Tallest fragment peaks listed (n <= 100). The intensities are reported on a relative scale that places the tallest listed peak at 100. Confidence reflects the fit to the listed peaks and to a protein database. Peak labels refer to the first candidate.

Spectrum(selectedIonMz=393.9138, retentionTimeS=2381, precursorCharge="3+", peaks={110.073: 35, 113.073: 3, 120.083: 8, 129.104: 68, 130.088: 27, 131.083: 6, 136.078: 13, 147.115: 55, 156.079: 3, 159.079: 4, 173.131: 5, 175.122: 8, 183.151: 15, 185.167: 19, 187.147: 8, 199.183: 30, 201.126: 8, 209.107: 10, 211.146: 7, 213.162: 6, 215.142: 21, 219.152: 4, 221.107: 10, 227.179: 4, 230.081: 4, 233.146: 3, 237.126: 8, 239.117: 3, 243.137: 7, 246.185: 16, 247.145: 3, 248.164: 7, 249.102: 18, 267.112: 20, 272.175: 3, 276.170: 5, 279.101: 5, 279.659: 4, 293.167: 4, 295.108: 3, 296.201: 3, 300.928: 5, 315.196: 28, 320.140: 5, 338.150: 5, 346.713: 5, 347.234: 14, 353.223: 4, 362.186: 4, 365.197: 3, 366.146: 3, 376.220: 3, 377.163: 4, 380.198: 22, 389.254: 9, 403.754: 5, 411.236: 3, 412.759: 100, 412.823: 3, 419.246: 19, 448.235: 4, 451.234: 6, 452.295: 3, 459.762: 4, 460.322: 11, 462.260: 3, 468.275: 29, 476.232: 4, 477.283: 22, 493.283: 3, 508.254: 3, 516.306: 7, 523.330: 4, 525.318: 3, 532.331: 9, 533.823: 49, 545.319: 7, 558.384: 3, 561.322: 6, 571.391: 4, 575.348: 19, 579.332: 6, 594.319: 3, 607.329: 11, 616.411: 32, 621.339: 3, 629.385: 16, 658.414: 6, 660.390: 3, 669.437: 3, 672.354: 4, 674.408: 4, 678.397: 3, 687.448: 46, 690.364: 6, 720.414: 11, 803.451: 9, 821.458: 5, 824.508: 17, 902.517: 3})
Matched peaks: 110.073 = imm(H) | 129.104 = y1-H2O+ | 130.088 = y1-NH3+ | 147.115 = y1+ | 173.131 = int(TV-CO) | 185.167 = int(VL-CO) | 187.147 = int(LT-CO) | 199.183 = a2+ | 201.126 = int(TV) | 209.107 = int(HA) | 213.162 = int(VL) | 215.142 = int(LT) | 227.179 = b2+ | 239.117 = int(EH-CO) | 243.137 = int(LE) | 246.185 = y2+ | 247.145 = b4++ | 249.102 = int(EH-H2O) | 267.112 = int(EH) | 320.140 = int(EHA-H2O) | 338.150 = int(EHA) | 347.234 = y3+ | 362.186 = int(LEH-H2O) | 365.197 = int(HAGV) | 380.198 = int(LEH) | 403.754 = y8-H2O++ | 412.759 = y8++ | 451.234 = int(LEHA) | 460.322 = y4+ | 468.275 = y9-H2O++ | 477.283 = y9++ | 493.283 = b4+ | 533.823 = y10++ | 616.411 = y6+ | 621.339 = b6+ | 669.437 = y7-H2O+ | 687.448 = y7+ | 720.414 = b7+ | 824.508 = y8+
Possible sequences: {"ILEHAGVLTVK": "99%"}
Elemental formula: C54H94N14O15
Share of listed intensity explained: 67%
Cleavages seen: 10 of 10
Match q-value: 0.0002
Protein match: FCD domain-containing protein (RAK27_13080, A0AAW9K8M6)
Organism: Carnobacterium maltaromaticum
Measured neutral mass: 1178.720 Da
Order not shown by the fragments: none

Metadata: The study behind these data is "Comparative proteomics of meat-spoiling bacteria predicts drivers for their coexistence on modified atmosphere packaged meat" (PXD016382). Experimental condition: material: bacterial cells; medium: meat simulation medium; time: exponential growth phase. Peptides were generated by digestion with trypsin. Measured on Q Exactive HF-X (HCD).